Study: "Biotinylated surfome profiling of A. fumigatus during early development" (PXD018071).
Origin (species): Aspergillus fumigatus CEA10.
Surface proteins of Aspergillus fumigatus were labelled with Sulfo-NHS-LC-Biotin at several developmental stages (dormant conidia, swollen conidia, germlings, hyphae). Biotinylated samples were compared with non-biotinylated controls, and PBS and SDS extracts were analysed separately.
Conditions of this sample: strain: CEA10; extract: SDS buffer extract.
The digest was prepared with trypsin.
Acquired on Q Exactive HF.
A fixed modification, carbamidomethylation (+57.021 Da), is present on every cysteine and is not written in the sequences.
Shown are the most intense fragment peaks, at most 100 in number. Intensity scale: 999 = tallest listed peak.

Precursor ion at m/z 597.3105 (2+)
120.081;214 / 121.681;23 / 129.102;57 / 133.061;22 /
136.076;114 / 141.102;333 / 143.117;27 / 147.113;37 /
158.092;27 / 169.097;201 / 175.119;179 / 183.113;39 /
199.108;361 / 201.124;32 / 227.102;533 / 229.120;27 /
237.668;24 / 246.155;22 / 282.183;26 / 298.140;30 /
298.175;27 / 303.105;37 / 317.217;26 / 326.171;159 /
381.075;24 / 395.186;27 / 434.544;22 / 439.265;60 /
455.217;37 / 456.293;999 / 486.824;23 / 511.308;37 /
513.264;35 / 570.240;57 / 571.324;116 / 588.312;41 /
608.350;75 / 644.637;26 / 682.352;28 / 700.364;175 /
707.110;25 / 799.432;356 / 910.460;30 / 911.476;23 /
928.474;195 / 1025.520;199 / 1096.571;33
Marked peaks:
* 175.119 = y1
* 246.155 = y2
* 456.293 = y4
* 571.324 = y5
* 700.364 = y6
* 799.432 = y7
* 928.474 = y8
* 1025.520 = y9
* 513.264 = y9²⁺
* 1096.571 = y10
* 169.097 = b2
* 395.186 = b4
* 158.092 = y1-NH3
* 439.265 = y4-NH3
* 682.352 = y6-H2O
* 910.460 = y8-H2O
* 141.102 = a2
* 588.312 = p-H2O²⁺
* 199.108 = int(PE-CO)
* 201.124 = int(EV-CO)
* 227.102 = int(PE)
* 229.120 = int(EV)
* 282.183 = int(PLA)
* 298.140 = int(APE)
* 326.171 = int(PEV)
* 455.217 = int(PEVE)
* 570.240 = int(PEVED)
Candidates, best first: {"PAPEVEDPLAR": "very strong"}
Molecular formula: C52H84N14O18
Precursor mass error: -2.0 ppm
Backbone bonds with an ion: 9 of 10
Source protein: Eisosome protein 1 (KXV57_008068, A0A9P8NQ86)
Residues: 201-211
Organism: Aspergillus fumigatus
Order not shown by the fragments: P8-L9